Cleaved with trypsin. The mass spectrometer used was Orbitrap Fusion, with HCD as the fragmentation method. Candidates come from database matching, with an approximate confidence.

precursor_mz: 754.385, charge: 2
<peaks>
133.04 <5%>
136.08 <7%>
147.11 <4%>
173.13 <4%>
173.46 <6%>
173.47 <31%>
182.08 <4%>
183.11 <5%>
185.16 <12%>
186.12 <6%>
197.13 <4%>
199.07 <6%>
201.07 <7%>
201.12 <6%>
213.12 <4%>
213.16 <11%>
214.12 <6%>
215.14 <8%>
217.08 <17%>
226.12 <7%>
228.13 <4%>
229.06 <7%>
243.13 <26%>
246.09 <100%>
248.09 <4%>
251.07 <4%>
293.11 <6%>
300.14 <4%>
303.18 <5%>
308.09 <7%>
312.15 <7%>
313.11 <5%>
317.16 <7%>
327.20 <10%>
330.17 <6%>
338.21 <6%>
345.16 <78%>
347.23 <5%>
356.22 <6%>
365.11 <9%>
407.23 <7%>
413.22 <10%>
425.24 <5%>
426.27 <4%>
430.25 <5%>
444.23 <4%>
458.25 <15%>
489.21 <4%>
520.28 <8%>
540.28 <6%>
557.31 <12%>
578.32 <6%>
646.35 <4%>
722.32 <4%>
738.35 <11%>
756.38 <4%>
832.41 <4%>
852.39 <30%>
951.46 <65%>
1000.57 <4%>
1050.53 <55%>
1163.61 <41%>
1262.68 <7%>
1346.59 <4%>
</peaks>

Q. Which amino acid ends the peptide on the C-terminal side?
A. That is lysine (K).

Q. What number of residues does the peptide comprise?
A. 14 amino acid residues.

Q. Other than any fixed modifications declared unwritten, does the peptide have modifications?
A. Yes (carbamidomethylation on C8).

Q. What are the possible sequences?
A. MNVLVVNC(cam)GSSSLK
How sure: 0.99

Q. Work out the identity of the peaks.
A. 133.04 = C(cam) immonium, 147.11 = y1, 173.13 = int(SL-CO), 183.11 = int(SL-H2O), 185.16 = int(VL-CO), 186.12 = int(NV-CO), 201.12 = int(SL), 213.16 = int(VL), 214.12 = int(NV), 229.06 = b2-NH3, 246.09 = b2, 317.16 = a3, 327.20 = int(NVL), 345.16 = b3, 347.23 = y3, 426.27 = int(NVLV), 430.25 = a4, 458.25 = b4, 540.28 = b5-NH3, 557.31 = b5, 578.32 = y6, 738.35 = y7, 852.39 = y8, 951.46 = y9, 1050.53 = y10, 1163.61 = y11, 1262.68 = y12

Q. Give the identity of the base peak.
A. The peak at m/z 246.09 is assigned to b2, which represents the first 2 residues (MN), charge 1+.

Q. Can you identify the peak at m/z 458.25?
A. For m/z 458.25, the assignment is b4: the first 4 residues (MNVL), charge 1+.

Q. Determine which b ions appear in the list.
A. b2, b3, b4 and b5.